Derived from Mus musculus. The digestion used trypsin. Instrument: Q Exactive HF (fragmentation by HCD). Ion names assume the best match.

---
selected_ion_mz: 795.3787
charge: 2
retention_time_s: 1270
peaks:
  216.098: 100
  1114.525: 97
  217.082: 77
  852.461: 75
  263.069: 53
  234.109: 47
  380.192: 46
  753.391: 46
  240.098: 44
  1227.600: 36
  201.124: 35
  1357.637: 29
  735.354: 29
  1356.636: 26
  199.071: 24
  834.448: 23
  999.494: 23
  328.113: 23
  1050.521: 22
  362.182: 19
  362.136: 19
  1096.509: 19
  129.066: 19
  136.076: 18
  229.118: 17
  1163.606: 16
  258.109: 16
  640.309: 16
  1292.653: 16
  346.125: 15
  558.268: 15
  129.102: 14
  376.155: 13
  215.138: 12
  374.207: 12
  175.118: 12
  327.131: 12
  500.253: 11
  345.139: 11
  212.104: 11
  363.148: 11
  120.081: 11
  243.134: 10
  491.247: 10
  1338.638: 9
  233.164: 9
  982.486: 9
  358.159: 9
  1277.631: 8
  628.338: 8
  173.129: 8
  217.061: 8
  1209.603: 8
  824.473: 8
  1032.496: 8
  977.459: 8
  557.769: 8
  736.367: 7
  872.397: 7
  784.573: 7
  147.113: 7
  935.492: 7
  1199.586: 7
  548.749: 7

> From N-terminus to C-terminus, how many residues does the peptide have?
Residue count: 13.

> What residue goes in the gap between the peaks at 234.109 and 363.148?
The interval measures 129.039 and matches glutamate (E), residue mass 129.043.

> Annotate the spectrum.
{"y2 +QS": 234.109, "y3 +E": 363.148, "b2 +EI": 243.134, "b3 +H": 380.192, "b5 +PY": 640.309, "b6 +L": 753.391, "b7 +V": 852.461, "b8 +M(ox)": 999.494, "b8++": 500.253, "b9 +D": 1114.525, "b9++": 557.769, "b10 +L": 1227.600, "b11 +E": 1356.636, "y2-H2O": 216.098, "y2-NH3": 217.082, "y3-H2O": 345.139, "y3-NH3": 346.125, "b3-H2O": 362.182, "b7-H2O": 834.448, "b8-CH4SO": 935.492, "b8-H2O++": 491.247, "b9-CH4SO": 1050.521, "b9-H2O": 1096.509, "b10-CH4SO": 1163.606, "b10-H2O": 1209.603, "b11-CH4SO": 1292.653, "b11-H2O": 1338.638, "a2": 215.138, "internal DL-CO": 201.124, "internal DL": 229.118, "internal EQ-H2O": 240.098, "internal EQ": 258.109, "internal M(ox)D": 263.069, "internal DLE": 358.159, "internal VM(ox)D": 362.136, "internal PYL": 374.207, "internal M(ox)DL": 376.155, "Imm-Y": 136.076, "b11 isotope": 1357.637}

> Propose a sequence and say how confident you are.
EIHPYLVM(ox)DLEQS
Conf.: 0.99
Other contenders: -